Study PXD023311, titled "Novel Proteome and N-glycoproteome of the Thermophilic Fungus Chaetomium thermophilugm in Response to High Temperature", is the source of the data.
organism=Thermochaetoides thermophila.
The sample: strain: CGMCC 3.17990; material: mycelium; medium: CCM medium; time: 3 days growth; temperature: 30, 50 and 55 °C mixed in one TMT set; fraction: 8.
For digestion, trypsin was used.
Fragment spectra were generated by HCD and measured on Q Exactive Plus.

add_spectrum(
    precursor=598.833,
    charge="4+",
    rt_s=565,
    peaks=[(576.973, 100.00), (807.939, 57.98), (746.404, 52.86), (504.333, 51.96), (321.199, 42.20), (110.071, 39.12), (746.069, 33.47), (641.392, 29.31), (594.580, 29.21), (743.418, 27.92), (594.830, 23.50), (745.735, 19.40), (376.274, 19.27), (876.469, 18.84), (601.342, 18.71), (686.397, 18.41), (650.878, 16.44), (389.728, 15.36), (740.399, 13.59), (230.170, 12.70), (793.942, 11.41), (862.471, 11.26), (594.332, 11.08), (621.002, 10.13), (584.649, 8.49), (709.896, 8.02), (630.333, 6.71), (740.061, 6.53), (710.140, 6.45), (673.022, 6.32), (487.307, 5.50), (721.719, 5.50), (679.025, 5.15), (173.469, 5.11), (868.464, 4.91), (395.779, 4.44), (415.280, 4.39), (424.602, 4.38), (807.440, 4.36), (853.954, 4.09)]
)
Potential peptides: {"(tmt)-LK(tmt)EENEVANEHHQK(tmt)": "99%"}
Cleavages seen: 9 of 13
Organism: Chaetomium thermophilum
Precursor neutral mass: 2391.303 Da
Marked peaks:
ion	m/z
y1 +K(tmt)	376.27
y2 +Q	504.33
y3 +H	641.39
y3^2	321.20
y4^2 +H	389.73
b3^2 +(tmt)-LK(tmt)E	415.28
b6^2 +ENE	601.34
b7^2 +V	650.88
b8^2 +A	686.40
b9^2 +N	743.42
b10^2 +E	807.94
b11^2 +H	876.47
b11^3	584.65
b12^3 +H	630.33
b13^3 +Q	673.02
y2-NH3	487.31
precursor-H2O^4	594.33
precursor-NH3^4	594.58
immonium H	110.07
whole tag	230.17
precursor-NH3^4+i	594.83